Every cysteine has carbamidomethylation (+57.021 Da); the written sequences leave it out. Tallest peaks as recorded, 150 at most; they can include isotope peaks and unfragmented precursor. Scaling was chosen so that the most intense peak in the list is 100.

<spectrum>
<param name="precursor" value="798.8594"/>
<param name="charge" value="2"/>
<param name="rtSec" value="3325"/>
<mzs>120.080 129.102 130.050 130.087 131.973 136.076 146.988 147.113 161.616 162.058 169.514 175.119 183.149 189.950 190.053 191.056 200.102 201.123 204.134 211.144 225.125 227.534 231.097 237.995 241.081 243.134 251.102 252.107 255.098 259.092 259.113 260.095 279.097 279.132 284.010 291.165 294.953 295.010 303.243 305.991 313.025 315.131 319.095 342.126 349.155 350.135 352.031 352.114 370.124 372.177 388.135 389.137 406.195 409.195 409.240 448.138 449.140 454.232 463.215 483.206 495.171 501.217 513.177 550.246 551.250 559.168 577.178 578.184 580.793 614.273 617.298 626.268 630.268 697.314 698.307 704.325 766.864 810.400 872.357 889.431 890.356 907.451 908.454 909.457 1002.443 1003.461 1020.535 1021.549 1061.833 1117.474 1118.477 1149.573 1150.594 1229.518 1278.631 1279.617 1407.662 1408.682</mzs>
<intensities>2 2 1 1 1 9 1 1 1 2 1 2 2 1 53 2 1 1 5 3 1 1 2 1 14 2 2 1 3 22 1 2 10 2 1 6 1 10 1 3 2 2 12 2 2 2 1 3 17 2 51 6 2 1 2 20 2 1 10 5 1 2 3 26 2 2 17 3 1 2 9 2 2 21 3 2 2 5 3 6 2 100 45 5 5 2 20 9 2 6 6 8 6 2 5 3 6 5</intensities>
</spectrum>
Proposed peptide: [Acetyl]-M[Oxidation]EEELPLFSGDSGK - very strong, 99%
Modified residues: acetylation on the N-terminus and oxidation on M1
Explained intensity: 77%
Backbone bonds with an ion: 13 of 13
Source protein: RCC1 and BTB domain-containing protein 2 (RCBTB2, O95199)
Location: 1-14
Protein's organism: Homo sapiens
Precursor neutral mass: 1595.704 Da
Stretches of unproven order: none
Assigned peaks:
- y1, 147.113
- y2, 204.134
- y3, 291.165
- y4, 406.195
- y5, 463.215
- y6, 550.246
- y7, 697.314
- y8, 810.400
- y9, 907.451
- y9²⁺, 454.232
- y10, 1020.535
- y11, 1149.573
- y12, 1278.631
- y13, 1407.662
- b1, 190.053
- b2, 319.095
- b3, 448.138
- b4, 577.178
- y1-H2O, 129.102
- y1-NH3, 130.087
- b2-CH4SO, 255.098
- b4-H2O, 559.168
- b5-CH4SO, 626.268
- a1, 162.058
- precursor-CH4SO²⁺, 766.864
- LP-CO internal, 183.149
- LP internal, 211.144
- EL-H2O internal, 225.125
- EE-CO internal, 231.097
- EE-H2O internal, 241.081
- EL internal, 243.134
- EE internal, 259.092
- EEE-H2O internal, 370.124
- EEL internal, 372.177
- EEE internal, 388.135
- EEEL internal, 501.217
- Imm-F, 120.080
- b1+i, 191.056
- EE internal+i, 260.095
- EEE internal+i, 389.137
- b3+i, 449.140
- y6+i, 551.250
- b4+i, 578.184
- y9+i, 908.454
- y9+2i, 909.457

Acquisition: Organism: Homo sapiens. Protease for the digest: trypsin. How were the ions fragmented? By HCD.